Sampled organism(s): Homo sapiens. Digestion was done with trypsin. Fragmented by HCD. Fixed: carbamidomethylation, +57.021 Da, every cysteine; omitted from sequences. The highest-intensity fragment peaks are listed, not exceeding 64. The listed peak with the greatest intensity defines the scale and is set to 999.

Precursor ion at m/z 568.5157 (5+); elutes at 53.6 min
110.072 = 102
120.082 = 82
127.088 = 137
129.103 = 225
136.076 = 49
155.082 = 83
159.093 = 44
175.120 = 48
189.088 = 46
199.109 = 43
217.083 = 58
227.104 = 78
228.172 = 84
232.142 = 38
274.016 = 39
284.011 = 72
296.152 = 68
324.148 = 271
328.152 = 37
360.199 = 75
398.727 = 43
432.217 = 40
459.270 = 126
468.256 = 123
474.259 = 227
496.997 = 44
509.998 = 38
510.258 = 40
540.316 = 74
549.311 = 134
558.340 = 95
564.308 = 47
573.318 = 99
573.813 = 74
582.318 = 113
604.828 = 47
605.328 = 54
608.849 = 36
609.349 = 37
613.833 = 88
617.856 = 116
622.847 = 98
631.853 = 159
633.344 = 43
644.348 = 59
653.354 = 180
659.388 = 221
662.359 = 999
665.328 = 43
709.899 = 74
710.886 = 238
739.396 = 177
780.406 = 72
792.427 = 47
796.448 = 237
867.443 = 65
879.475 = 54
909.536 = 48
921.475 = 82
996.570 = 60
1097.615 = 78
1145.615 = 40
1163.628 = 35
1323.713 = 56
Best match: VKWKVFNSSSVVGPPETSLHTVVQGR - 99%
Calculated monoisotopic mass: 2837.5188 Da
Error: +8.2 ppm
Species: Homo sapiens
Neutral mass: 2837.542 Da
Residues whose order the peaks leave open: V1-K2, W3-S10
Marked peaks: 110.072 -> H immonium | 120.082 -> F immonium | 127.088 -> int. GP-CO | 155.082 -> int. GP | 159.093 -> W immonium | 175.120 -> y1 | 189.088 -> int. TS | 199.109 -> int. PE-CO | 227.104 -> int. PE | 228.172 -> b2 | 232.142 -> y2 | 328.152 -> int. PET | 360.199 -> y3 | 398.727 -> y7²⁺ | 459.270 -> y4 | 474.259 -> y13³⁺ | 549.311 -> y10²⁺ | 558.340 -> y5 | 573.318 -> b10-H2O²⁺ | 582.318 -> b10²⁺ | 604.828 -> y11-H2O²⁺ | 605.328 -> y11-H2O²⁺+i | 613.833 -> y11²⁺ | 622.847 -> b11-H2O²⁺ | 631.853 -> b11²⁺ | 653.354 -> y12-H2O²⁺ | 659.388 -> y6 | 662.359 -> y12²⁺ | 665.328 -> int. PETSLH | 709.899 -> b13²⁺ | 710.886 -> y13²⁺ | 739.396 -> y14²⁺ | 796.448 -> y7 | 909.536 -> y8 | 996.570 -> y9 | 1097.615 -> y10 | 1145.615 -> b10-H2O | 1163.628 -> b10 | 1323.713 -> y12